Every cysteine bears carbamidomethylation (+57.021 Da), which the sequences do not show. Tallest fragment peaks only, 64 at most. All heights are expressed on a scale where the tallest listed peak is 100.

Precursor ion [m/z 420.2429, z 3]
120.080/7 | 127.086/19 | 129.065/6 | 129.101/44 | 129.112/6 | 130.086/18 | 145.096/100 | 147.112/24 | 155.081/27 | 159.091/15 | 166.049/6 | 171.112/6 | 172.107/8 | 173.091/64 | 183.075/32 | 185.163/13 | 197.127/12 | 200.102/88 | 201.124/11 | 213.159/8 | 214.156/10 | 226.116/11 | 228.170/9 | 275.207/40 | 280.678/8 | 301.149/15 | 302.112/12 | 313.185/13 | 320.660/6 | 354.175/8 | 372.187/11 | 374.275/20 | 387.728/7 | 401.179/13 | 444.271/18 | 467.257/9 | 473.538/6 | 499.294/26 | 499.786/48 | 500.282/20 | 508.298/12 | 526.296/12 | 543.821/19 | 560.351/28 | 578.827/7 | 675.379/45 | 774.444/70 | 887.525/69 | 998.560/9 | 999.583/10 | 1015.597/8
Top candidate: ATAQIVDWVKK
Match confidence: high, 99%
Could also be: -
Modified residues: none
Elemental formula: C58H95N15O16
Protein's organism: Caenorhabditis elegans
Neutral mass: 1257.707 Da
Explained peaks:
mz,ion
129.101,y1-H2O+
130.086,y1-NH3+
145.096,a2+
147.112,y1+
155.081,b2-H2O+
159.091,immonium W
172.107,AQ-CO internal
173.091,b2+
185.163,IV-CO internal
200.102,AQ internal
213.159,IV internal
226.116,b3-H2O+
228.170,VK internal
275.207,y2+
280.678,y4++
301.149,TAQ internal
302.112,DW internal
313.185,AQI internal
354.175,b4-H2O+
372.187,b4+
374.275,y3+
387.728,y6++
401.179,VDW internal
444.271,y7++
467.257,b5-H2O+
499.294,y8-H2O++
499.786,y8-NH3++
508.298,y8++
543.821,y9++
560.351,y4+
675.379,y5+
774.444,y6+
887.525,y7+
998.560,y8-NH3+
1015.597,y8+

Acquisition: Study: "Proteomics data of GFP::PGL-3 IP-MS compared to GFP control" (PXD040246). The sample was sourced from Caenorhabditis elegans. Experimental condition: material: embryos; treatment: heat stress (26 °C); extract: GFP-Trap immunoprecipitation. The protein sample was treated with trypsin for digestion. Instrument = Orbitrap Exploris 480; fragmentation = HCD.